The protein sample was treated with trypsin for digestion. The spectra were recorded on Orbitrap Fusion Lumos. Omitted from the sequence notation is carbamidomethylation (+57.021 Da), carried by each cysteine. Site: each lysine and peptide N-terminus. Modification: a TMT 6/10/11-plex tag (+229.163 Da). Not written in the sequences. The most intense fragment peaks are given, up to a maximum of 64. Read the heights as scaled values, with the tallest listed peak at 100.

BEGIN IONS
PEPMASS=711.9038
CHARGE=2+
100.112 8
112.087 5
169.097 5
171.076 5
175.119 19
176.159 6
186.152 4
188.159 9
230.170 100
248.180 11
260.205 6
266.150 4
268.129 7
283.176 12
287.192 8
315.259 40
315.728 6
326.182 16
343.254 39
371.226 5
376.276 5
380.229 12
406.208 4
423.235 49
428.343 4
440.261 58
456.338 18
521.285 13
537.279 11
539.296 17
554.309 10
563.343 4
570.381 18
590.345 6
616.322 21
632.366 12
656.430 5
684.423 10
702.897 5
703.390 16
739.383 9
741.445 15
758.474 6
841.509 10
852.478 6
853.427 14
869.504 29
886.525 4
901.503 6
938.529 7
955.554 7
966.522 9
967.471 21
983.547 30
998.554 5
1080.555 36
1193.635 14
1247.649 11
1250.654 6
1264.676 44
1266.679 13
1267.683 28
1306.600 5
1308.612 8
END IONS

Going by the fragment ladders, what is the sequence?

The precursor at m/z 711.9038, charge 2+, has a neutral mass of 1421.793 Da.

y series | from C-terminus | start H2O + H+ (19.018):
y1 175.119: +156.101 = R
y? 440.261: +265.142 = a gap (residues unknown)
y? 554.309: +114.048 = N
y? 739.383: +185.074 = possibly A + N, or G + Q
y? 853.427: +114.044 = N
y? 967.471: +114.044 = N
y? 1080.555: +113.084 = L/I
Remainder from the last y ion to MH+: 342.25 = L/I with the terminal +229.16

b ions in order from the N-terminus, measured from a proton (1.007):
b1 343.254: +342.247 = L/I with the terminal +229.16
b2 456.338: +113.084 = L/I
b3 570.381: +114.043 = N
b4 684.423: +114.042 = N
b5 741.445: +57.022 = G
b6 869.504: +128.059 = Q
b7 983.547: +114.043 = N

Partial sequence: LLNNGQN<265.142>R. Mass does not tell L from I, so L stands for either.

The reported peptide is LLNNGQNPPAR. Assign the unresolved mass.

- PPA: calculated 265.143, observed 265.142
Calculated mass 1421.794 Da; observed 1421.793 Da.

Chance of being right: 99%
What each peak is: 112.09: imm(R-NH3); 169.10: internal PA; 175.12: y1; 230.17: whole tag; 266.15: internal PPA; 315.26: a1; 326.18: y3-NH3; 343.25: b1; 423.24: y4-NH3; 428.34: a2; 440.26: y4; 456.34: b2; 537.28: y5-NH3; 554.31: y5; 570.38: b3; 656.43: a4; 684.42: b4; 702.90: precursor-H2O^2; 703.39: precursor-NH3^2; 739.38: y7; 741.45: b5; 841.51: a6; 852.48: b6-NH3; 853.43: y8; 869.50: b6; 955.55: a7; 966.52: b7-NH3; 967.47: y9; 983.55: b7; 1080.56: y10